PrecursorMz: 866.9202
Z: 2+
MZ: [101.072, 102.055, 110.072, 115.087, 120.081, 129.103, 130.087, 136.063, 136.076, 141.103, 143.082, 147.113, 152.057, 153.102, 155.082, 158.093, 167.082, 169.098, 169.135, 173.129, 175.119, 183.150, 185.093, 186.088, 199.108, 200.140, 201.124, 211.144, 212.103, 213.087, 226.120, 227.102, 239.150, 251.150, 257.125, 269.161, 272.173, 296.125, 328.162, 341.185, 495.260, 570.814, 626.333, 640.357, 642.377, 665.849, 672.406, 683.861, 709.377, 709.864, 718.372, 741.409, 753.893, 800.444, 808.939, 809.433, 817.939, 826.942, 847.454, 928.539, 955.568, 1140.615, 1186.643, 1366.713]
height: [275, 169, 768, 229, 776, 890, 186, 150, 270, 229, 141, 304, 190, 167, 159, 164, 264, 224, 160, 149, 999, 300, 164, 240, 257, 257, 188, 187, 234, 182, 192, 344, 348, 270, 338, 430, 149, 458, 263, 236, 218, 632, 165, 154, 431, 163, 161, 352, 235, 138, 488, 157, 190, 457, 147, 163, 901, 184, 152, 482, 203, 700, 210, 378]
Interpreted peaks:
102.055 → imm(E)
158.093 → y1-NH3
175.119 → y1
200.140 → b2
269.161 → b3-H3PO4
341.185 → int. PDK
495.260 → b5-H3PO4
570.814 → y10++
626.333 → y11-H2O++
642.377 → y5
683.861 → y12++
718.372 → y13-H3PO4++
753.893 → y14-H3PO4++
800.444 → y7
817.939 → precursor-H3PO4++
928.539 → y8
1140.615 → y10
1366.713 → y12
Interpretation: KAS[+79.9663]PEPDKGTPAWIR
Probability: 90%
Modifications: phosphorylation on S3 | Theoretical neutral mass: 1731.8345 Da | Precursor error: -5.0 ppm | Explained intensity: 40% | Backbone bonds with an ion: 7 of 14 | Source protein: Uncharacterized protein (NCU06446, Q7RYX1) | Position in protein: 167-181 | Organism: Neurospora crassa | Measured neutral mass: 1731.826 Da | Order not fixed by the main ion series: K1-A2, P4-E5, P6-D7, G9-T10, P11-I14

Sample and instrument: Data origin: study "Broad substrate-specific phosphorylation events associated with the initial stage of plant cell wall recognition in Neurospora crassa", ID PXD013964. The sample derives from Neurospora crassa. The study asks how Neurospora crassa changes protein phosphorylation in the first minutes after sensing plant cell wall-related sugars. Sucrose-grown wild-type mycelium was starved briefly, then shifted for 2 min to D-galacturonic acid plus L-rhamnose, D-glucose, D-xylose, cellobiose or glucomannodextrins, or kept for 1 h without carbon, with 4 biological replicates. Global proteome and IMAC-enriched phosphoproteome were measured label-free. Sample conditions: strain: FGSC 2489; genotype: wild type; medium: Vogel's salts, pre-grown on 2% sucrose; treatment: D-galacturonic acid + L-rhamnose; dose: 1 mM each; time: 2 minute; extract: IMAC phosphopeptide enrichment. The proteins had been digested by trypsin. Mass spectrometer: Q Exactive.